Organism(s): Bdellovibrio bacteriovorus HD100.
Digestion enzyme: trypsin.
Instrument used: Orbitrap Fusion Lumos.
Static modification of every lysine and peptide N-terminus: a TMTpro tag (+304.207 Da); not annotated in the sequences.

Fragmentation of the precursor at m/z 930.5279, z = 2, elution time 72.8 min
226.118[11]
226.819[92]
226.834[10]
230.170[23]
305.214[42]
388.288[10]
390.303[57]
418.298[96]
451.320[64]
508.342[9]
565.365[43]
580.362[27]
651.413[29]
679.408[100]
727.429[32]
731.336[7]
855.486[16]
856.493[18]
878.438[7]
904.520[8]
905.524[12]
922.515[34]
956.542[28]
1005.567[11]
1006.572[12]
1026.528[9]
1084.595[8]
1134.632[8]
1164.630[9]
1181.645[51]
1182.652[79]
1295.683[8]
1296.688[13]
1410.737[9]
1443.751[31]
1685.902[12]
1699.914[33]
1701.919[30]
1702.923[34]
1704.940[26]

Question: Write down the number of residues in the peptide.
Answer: 10 amino acid residues.

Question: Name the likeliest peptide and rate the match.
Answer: IFNPQTQFEK (prob. 99%)

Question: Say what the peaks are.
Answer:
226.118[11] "internal PQ"
226.819[92] "?"
226.834[10] "?"
230.170[23] "?"
305.214[42] "cleaved tag"
388.288[10] "?"
390.303[57] "a1+"
418.298[96] "b1+"
451.320[64] "y1+"
508.342[9] "?"
565.365[43] "b2+"
580.362[27] "y2+"
651.413[29] "a3+"
679.408[100] "b3+"
727.429[32] "y3+"
731.336[7] "internal PQTQFE"
855.486[16] "y4+"
856.493[18] "?"
878.438[7] "?"
904.520[8] "b5+"
905.524[12] "?"
922.515[34] "?"
956.542[28] "y5+"
1005.567[11] "b6+"
1006.572[12] "b6+ M+1"
1026.528[9] "?"
1084.595[8] "y6+"
1134.632[8] "?"
1164.630[9] "y7-NH3+"
1181.645[51] "y7+"
1182.652[79] "?"
1295.683[8] "y8+"
1296.688[13] "?"
1410.737[9] "?"
1443.751[31] "?"
1685.902[12] "?"
1699.914[33] "?"
1701.919[30] "?"
1702.923[34] "?"
1704.940[26] "?"

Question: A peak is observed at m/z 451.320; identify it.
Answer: m/z 451.320 = y1+; the last residue (K), charge 1+.

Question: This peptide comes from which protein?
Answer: Deoxyribodipyrimidine photolyase-class I (phr, Q6ML17), residues 382 to 391.